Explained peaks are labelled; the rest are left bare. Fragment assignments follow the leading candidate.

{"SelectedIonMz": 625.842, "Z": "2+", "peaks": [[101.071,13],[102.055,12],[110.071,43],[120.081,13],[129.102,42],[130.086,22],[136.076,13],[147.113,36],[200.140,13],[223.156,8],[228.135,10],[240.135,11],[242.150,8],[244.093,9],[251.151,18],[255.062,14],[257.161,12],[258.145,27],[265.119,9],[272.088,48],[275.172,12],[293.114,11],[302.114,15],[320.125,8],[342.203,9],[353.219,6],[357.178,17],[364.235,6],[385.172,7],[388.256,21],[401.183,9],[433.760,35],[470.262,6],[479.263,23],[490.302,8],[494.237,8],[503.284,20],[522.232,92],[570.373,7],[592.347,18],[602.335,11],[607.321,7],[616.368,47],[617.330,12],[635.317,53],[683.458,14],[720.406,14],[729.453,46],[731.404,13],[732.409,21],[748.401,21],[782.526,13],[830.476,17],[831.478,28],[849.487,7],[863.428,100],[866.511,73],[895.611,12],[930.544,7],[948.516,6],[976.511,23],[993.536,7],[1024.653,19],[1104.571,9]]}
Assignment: unknown
Precursor neutral mass: 1249.669 Da

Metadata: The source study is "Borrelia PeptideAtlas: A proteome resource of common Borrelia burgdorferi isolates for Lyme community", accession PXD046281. Sample origin: Borreliella burgdorferi. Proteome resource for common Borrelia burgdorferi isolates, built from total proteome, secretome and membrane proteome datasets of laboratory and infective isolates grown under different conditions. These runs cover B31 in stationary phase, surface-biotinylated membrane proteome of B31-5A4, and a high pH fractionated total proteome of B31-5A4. Recorded for this sample: run type: fraction series; strain: B31-5A4; extract: total proteome, high pH reversed-phase fractionation; fraction: fraction 1.